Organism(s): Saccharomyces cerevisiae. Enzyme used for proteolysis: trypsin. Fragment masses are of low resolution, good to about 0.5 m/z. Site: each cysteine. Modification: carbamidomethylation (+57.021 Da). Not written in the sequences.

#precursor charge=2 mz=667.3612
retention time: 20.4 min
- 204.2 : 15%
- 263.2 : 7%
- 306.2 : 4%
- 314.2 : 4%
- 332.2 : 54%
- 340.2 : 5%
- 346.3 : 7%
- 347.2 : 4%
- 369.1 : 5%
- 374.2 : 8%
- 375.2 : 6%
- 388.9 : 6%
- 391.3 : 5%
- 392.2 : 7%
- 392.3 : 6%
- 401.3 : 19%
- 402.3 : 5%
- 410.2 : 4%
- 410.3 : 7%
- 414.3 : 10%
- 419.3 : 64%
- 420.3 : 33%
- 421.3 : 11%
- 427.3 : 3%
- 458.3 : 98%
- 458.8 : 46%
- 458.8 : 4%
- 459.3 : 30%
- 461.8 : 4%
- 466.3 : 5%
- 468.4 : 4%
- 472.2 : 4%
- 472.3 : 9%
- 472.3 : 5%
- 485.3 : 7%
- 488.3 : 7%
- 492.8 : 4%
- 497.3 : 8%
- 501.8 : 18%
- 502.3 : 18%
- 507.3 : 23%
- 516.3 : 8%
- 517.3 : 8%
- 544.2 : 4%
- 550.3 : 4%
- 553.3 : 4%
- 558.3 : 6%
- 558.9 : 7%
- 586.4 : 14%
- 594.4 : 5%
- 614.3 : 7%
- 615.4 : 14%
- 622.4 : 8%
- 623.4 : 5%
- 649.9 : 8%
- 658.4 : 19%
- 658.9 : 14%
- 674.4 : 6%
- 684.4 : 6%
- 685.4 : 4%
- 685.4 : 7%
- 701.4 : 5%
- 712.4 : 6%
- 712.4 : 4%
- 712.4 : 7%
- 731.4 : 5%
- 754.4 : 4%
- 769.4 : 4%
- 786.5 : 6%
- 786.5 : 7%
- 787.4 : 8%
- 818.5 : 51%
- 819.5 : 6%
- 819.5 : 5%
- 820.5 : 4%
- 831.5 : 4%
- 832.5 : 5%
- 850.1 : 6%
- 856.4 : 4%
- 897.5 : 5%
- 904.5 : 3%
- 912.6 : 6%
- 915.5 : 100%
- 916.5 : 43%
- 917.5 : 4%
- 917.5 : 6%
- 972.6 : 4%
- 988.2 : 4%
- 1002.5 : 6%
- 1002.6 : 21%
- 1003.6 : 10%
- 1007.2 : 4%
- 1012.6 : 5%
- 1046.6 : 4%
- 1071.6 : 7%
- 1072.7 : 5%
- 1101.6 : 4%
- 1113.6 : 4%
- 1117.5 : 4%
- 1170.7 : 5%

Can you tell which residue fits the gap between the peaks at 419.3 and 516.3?
Spacing 97.0 -> proline (P), residue mass 97.1.

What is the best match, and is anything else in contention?
FALSPPVDGFVGK
Match confidence: 99%

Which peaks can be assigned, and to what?
204.2 = y2; 507.3 = y5; 622.4 = y6; 818.5 = y8; 915.5 = y9; 458.3 = y9++; 1002.6 = y10; 501.8 = y10++; 332.2 = b3; 419.3 = b4; 516.3 = b5; 712.4 = b7; 897.5 = y9-H2O; 314.2 = b3-H2O; 401.3 = b4-H2O; 391.3 = a4; 488.3 = a5; 658.4 = precursor-H2O++; 819.5 = y8 M+1; 916.5 = y9 M+1; 1003.6 = y10 M+1

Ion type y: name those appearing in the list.
y2, y5, y6, y8, y9 and y10.